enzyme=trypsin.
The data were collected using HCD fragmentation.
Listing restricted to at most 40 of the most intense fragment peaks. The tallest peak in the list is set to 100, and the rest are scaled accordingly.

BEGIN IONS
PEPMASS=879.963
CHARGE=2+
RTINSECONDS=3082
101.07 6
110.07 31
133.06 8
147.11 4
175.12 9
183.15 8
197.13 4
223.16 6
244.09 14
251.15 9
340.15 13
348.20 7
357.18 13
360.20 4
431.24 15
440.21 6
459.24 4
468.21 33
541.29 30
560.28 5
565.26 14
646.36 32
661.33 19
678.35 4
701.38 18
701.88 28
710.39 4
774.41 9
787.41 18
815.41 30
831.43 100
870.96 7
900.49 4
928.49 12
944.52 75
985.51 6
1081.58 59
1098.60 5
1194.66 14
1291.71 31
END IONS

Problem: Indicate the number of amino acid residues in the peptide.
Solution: It has 17 residues.

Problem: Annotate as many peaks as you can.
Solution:
  101.07 imm Q
  110.07 imm H
  175.12 y1
  197.13 a2
  223.16 internal LH-CO
  244.09 internal DQ
  251.15 internal LH
  340.15 b3
  348.20 internal PLH
  357.18 internal IDQ
  360.20 y4
  431.24 y5
  440.21 a4
  468.21 b4
  541.29 y11^2
  560.28 y6
  565.26 b5
  646.36 y13^2
  661.33 y7
  678.35 b6
  701.38 y14-H2O^2
  701.88 y14-NH3^2
  710.39 y14^2
  774.41 y8
  787.41 a7
  815.41 b7
  831.43 y9
  870.96 parent-H2O^2
  900.49 a8
  928.49 b8
  944.52 y10
  985.51 b9
  1081.58 y11
  1098.60 b10
  1194.66 y12
  1291.71 y13

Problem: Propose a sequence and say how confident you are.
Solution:
1. [Gln->pyro-Glu]-QIDQPLHLGITEAGGAR: confident, 99%